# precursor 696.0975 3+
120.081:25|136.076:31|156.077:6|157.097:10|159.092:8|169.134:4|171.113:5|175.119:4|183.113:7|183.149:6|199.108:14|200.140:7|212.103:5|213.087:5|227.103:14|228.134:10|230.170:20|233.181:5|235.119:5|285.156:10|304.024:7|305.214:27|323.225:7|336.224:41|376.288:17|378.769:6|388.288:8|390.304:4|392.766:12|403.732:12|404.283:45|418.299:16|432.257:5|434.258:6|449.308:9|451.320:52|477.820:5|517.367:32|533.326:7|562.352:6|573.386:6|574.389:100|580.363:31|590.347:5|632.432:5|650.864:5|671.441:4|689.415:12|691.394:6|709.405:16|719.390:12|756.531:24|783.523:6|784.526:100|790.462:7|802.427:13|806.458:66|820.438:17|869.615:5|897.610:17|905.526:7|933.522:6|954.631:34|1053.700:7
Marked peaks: 451.320: y1 +K[TMTpro], 580.363: y2 +E, 709.405: y3 +E, 806.458: y4 +P, 403.732: y4²⁺, 905.526: y5 +V, 404.283: b1 +[TMTpro]-V, 517.367: b2 +L, 574.389: b3 +G, 671.441: b4 +P, 784.526: b5 +L, 897.610: b6 +I, 954.631: b7 +G, 1053.700: b8 +V, 562.352: y2-H2O, 691.394: y3-H2O, 376.288: a1, 756.531: a5, 869.615: a6, 157.097: int. GV, 171.113: int. LG, 199.108: int. PE-CO, 200.140: int. VQ-CO, 227.103: int. PE, 228.134: int. VQ, 285.156: int. GVQ, 305.214: cleaved tag
Rank 1: [TMTpro]-VLGPLIGVQVPEEK[TMTpro] 99%
Elemental formula: C84[13C]14H166N18[15N]4O26
Bonds covered: 13 of 13
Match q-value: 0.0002
From protein: Glutathione S-transferase theta-2 (Gstt2, P30713)
Protein positions: 118-131

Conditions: The sample comes from Rattus norvegicus. Male Wistar rats were fed the direct thyroid toxicant propylthiouracil or the indirect toxicant phenytoin at two doses for 2 or 4 weeks, or 4 weeks plus 2 weeks recovery, with vehicle-diet controls, to study thyroid toxicity by multi-omics. Liver and thyroid proteomes were measured in TMTpro 16-plex mixes, each combining treatment groups, controls and a pooled reference. The runs here are the two fractions of one liver TMT mix. Tissue lysed in RIPA buffer with inhibitors; SP3 digestion with trypsin; TMTpro 16-plex labelling; two fractions; nano-LC (UltiMate 3000, NanoMate ESI) on Q Exactive HF, top-15 data-dependent acquisition. The sample: strain: Wistar (RjHan:WI), male; material: liver; fraction: 1. enzyme=trypsin. Acquired on Q Exactive HF with HCD.